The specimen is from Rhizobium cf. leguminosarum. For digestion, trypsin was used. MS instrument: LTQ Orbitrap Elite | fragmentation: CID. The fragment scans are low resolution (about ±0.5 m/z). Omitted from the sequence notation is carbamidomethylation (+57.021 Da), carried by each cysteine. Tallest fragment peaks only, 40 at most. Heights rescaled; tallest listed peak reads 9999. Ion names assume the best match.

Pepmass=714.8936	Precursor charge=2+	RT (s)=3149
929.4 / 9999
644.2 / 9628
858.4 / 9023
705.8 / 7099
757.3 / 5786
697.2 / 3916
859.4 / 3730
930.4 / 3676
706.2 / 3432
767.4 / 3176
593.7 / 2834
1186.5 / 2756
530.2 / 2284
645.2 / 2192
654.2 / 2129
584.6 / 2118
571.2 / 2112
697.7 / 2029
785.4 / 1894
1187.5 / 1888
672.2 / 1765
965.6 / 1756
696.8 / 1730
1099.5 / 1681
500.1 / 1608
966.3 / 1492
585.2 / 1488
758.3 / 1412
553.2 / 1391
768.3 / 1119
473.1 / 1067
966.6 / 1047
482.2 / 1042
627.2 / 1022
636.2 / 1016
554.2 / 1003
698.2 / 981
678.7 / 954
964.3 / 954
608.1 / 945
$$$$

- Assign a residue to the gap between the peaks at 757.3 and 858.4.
  The distance between the peaks is 101.1, which fits the residue mass of threonine (T), 101.0.

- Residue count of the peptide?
  Peptide length = 14 residues.

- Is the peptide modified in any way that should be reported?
  No modification to report.

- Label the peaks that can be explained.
  473.1 = y4+ | 530.2 = y5+ +G | 644.2 = y6+ +N | 757.3 = y7+ +I | 858.4 = y8+ +T | 929.4 = y9+ +A | 1099.5 = y11+ +GL | 1186.5 = y12+ +S | 593.7 = y12++ | 500.1 = b5+ | 571.2 = b6+ +A | 672.2 = b7+ +T | 785.4 = b8+ +I | 627.2 = y6-NH3+ | 482.2 = b5-H2O+ | 553.2 = b6-H2O+ | 654.2 = b7-H2O+ | 767.4 = b8-H2O+ | 705.8 = precursor-H2O++ | 645.2 = y6+ isotope | 758.3 = y7+ isotope | 768.3 = b8-H2O+ isotope | 859.4 = y8+ isotope | 930.4 = y9+ isotope | 1187.5 = y12+ isotope

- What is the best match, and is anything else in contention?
  #1 IESGLATINGNLAR - 99%

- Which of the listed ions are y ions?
  y4, y5, y6, y7, y8, y9, y11 and y12.

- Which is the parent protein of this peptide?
  3-hydroxyacyl-CoA dehydrogenase, NAD binding domain family protein (A4A59_00955, A0A154ILT4, Rhizobium leguminosarum), residues 41 to 54 (shared; other genes: 6).